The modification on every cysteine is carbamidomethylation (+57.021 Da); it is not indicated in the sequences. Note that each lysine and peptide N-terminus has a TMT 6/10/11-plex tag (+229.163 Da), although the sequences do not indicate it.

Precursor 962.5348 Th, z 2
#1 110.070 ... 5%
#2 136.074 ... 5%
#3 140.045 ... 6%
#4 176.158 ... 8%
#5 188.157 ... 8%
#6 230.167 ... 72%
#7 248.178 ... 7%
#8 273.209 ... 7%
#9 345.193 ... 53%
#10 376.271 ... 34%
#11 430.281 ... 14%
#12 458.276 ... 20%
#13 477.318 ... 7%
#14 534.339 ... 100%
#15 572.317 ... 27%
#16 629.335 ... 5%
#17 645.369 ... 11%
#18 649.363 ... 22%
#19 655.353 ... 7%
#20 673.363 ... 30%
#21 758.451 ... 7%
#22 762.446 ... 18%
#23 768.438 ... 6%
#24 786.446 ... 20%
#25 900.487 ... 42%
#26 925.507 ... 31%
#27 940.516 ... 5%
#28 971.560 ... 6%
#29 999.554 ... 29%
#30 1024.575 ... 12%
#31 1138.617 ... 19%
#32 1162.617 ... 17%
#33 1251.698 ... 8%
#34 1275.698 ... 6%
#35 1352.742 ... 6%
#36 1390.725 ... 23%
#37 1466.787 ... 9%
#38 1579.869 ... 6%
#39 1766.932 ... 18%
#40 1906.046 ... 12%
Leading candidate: DINTLNVYLDGTK
Estimated confidence: secure
Molecular formula: C80[13C]8H144N18[15N]2O27
Explained intensity: 89%
Backbone bonds with an ion: 12 of 12
Protein: Trypsin-containing gene product A (trypsin A, A0A1T4JH19)
Position in protein: 250-262
Protein's organism: Nematostella vectensis
Precursor neutral mass: 1923.055 Da
Labelled peaks: [(136.074, "Y immonium"), (230.167, "whole tag"), (345.193, "b1"), (376.271, "y1"), (430.281, "a2"), (458.276, "b2"), (477.318, "y2"), (534.339, "y3"), (572.317, "b3"), (645.369, "a4"), (649.363, "y4"), (655.353, "b4-H2O"), (673.363, "b4"), (758.451, "a5"), (762.446, "y5"), (768.438, "b5-H2O"), (786.446, "b5"), (900.487, "b6"), (925.507, "y6"), (971.560, "a7"), (999.554, "b7"), (1024.575, "y7"), (1138.617, "y8"), (1162.617, "b8"), (1251.698, "y9"), (1275.698, "b9"), (1352.742, "y10"), (1390.725, "b10"), (1466.787, "y11"), (1579.869, "y12")]

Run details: The specimen is from Nematostella vectensis. Recorded for this sample: material: decellularized mesoglea (extracellular matrix). For digestion, trypsin was used. The measurements were made on Q Exactive.